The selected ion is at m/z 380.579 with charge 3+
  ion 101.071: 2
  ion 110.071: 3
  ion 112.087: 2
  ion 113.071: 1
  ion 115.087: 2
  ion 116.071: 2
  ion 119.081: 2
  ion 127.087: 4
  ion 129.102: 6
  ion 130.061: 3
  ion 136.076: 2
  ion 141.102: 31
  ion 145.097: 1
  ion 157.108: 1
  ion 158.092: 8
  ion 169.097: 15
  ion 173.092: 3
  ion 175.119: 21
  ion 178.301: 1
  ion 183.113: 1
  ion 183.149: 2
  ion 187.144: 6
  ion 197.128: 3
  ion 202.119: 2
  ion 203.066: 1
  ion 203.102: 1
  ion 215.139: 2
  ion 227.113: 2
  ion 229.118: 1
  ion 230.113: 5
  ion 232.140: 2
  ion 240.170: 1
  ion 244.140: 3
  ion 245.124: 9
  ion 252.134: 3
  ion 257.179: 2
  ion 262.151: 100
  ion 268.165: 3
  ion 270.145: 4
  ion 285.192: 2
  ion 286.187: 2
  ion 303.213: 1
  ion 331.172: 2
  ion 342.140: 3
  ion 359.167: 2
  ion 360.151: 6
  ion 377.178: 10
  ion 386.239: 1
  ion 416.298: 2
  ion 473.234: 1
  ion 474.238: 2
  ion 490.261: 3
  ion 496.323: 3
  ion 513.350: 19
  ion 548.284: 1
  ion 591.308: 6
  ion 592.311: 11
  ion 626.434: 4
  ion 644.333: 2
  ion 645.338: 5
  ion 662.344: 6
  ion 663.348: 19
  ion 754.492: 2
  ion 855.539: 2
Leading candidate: IK(+43.01)TQIPLKR, probability 75%; or (+43.01)-IKTQIPLKR, probability 15%
Positional isomers that this scan does not fully resolve.
Measured neutral mass: 1138.715 Da
Ion assignments, assuming the first: 101.071 (imm. Q) | 112.087 (imm. R-NH3) | 157.108 (y1-H2O+) | 158.092 (y1-NH3+) | 175.119 (y1+) | 257.179 (y4++) | 268.165 (b2-NH3+) | 285.192 (b2+) | 286.187 (y2-NH3+) | 303.213 (y2+) | 386.239 (b3+) | 416.298 (y3+) | 496.323 (y4-NH3+) | 513.350 (y4+) | 626.434 (y5+) | 754.492 (y6+) | 855.539 (y7+)

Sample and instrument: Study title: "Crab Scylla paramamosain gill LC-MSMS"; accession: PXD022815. The specimen is from Scylla paramamosain. Proteins were subjected to digestion with trypsin. The fragmentation method was HCD, and the measurements were made on Orbitrap Fusion Lumos.